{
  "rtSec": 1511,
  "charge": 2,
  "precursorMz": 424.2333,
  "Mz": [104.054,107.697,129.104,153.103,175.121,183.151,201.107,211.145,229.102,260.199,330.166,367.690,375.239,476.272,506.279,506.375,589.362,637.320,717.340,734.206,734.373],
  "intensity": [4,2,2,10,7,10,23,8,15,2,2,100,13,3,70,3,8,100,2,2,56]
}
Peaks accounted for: y1 175.121; y3 375.239; y4 506.279; y5 637.320; y6 734.373; y6++ 367.690; b2 211.145; y6-NH3 717.340; a2 183.151; int. PM-CO 201.107; int. PM 229.102; imm M 104.054
Shortlist:
1. LPMMSLR (prob. 99%)
Mods: none | Precursor mass error: +7.6 ppm | Share of listed intensity explained: 92% | Cleavages seen: 5 of 6 | Protein: Lon protease (lon, A0A4P6HRY7) | Observed mass: 846.452 Da | Order not shown by the fragments: S5-L6

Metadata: Sample details: material: cells; genotype: wild type; treatment: electron donor: ethanol; dose: 20 mM; medium: sulfate basal medium with cobalt and vitamin B12; time: mid-exponential phase. The proteins were cleaved with trypsin. Fragmentation: HCD; instrument: Orbitrap Exploris 480.